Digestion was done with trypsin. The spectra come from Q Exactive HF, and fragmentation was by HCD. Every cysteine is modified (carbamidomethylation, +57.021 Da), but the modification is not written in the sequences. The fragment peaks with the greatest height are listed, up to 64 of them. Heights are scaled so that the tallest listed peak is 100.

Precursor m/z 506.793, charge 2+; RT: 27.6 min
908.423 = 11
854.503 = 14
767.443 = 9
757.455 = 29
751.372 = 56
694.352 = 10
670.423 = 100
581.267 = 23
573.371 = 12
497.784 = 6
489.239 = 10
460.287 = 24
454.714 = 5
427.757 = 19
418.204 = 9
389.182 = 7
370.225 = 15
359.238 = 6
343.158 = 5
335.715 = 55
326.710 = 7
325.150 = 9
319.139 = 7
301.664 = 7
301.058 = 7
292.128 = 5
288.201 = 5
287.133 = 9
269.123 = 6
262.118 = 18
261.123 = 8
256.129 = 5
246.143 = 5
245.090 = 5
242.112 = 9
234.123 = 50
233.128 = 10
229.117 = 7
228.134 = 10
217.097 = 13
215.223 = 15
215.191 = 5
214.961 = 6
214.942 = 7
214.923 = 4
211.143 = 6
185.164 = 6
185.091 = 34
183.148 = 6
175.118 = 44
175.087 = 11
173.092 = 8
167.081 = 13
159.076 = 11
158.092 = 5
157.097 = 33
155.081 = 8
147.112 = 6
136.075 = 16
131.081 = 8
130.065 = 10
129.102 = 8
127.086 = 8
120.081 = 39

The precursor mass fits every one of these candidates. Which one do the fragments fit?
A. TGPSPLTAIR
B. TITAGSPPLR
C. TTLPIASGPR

It is A, TGPSPLTAIR.

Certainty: confident, 99%
Fragment annotation:
mz,ion
670.423,y(6)
335.715,y(6)^2
175.118,y(1)
185.091,internal PS
157.097,internal PS-CO
757.455,y(7)
460.287,y(4)
427.757,y(8)^2
370.225,y(7)-H2O^2
854.503,y(8)
167.081,internal PS-H2O
573.371,y(5)
159.076,b(2)
228.134,a(3)
242.112,internal GPS
325.150,b(4)-H2O
127.086,internal GP-CO
173.092,internal TA
155.081,internal GP
131.081,a(2)
326.710,y(6)-H2O^2
183.148,internal PL-CO
497.784,parent-H2O^2
211.143,internal PL
359.238,y(3)
343.158,b(4)
158.092,y(1)-NH3
256.129,b(3)
288.201,y(2)
Likely co-fragmented peptide: NFGLYNER (2+), giving b(2) 262.118, b(3) 319.139, y(3) 418.204, y(4) 581.267, y(5) 694.352, y(6) 751.372